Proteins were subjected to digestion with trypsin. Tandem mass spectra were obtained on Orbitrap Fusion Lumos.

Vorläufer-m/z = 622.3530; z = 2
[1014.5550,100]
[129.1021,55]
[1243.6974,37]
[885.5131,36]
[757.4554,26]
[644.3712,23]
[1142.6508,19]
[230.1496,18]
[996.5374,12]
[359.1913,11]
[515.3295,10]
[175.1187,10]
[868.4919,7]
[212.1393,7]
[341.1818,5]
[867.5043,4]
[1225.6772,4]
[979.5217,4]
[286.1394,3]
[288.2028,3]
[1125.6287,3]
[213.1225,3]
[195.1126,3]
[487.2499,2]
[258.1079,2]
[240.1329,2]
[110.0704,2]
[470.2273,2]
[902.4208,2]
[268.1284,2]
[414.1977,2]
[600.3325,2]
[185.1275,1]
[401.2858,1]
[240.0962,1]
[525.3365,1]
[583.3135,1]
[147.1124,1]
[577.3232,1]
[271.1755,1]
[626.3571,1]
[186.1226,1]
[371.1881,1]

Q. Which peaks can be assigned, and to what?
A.
175.1187	y1 +R
288.2028	y2 +L
401.2858	y3 +L
515.3295	y4 +N
644.3712	y5 +E
757.4554	y6 +I
885.5131	y7 +Q
1014.5550	y8 +E
1142.6508	y9 +K
230.1496	b2 +TK
359.1913	b3 +E
487.2499	b4 +Q
600.3325	b5 +I
271.1755	y2-NH3
626.3571	y5-H2O
867.5043	y7-H2O
868.4919	y7-NH3
996.5374	y8-H2O
1125.6287	y9-NH3
212.1393	b2-H2O
213.1225	b2-NH3
341.1818	b3-H2O
470.2273	b4-NH3
1243.6974	precursor
240.0962	int EQ-H2O
258.1079	int EQ

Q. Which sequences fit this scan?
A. TKEQIENLLR
Estimated confidence: very strong, 99%

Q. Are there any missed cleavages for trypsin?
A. 1, on the C-terminal side of K2.

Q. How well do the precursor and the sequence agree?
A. Calculation gives m/z 622.3539, hence an error of -1.4 ppm.